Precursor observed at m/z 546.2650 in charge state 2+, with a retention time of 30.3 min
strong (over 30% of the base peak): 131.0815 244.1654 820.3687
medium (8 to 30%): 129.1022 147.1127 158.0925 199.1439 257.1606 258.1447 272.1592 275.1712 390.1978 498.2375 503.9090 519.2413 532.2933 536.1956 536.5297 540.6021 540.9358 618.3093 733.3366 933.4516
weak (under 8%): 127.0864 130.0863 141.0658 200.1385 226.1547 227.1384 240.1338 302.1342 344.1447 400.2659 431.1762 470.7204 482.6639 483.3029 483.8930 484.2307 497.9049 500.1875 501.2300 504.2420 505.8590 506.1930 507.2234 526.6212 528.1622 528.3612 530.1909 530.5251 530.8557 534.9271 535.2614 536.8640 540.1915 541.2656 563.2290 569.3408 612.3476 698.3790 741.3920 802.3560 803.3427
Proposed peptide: [Carbamidomethyl]-TLSDVEDQK
Posterior probability: 80%
Could also be: another sequence or form, probability 20%
Neutral mass: 1090.515 Da
Explained peaks:
ion	m/z
y1	147.1127
y2	275.1712
y3	390.1978
y4	519.2413
y5	618.3093
y6	733.3366
y7	820.3687
y8	933.4516
b2	272.1592
y1-H2O	129.1022
y1-NH3	130.0863
y2-H2O	257.1606
y2-NH3	258.1447
y4-H2O	501.2300
y7-H2O	802.3560
y7-NH3	803.3427
a1	131.0815
a2	244.1654
SDV internal	302.1342
DVE internal	344.1447
SDVE internal	431.1762

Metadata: The peptides result from digestion with trypsin. How were the spectra acquired? On Orbitrap Exploris 480, using HCD.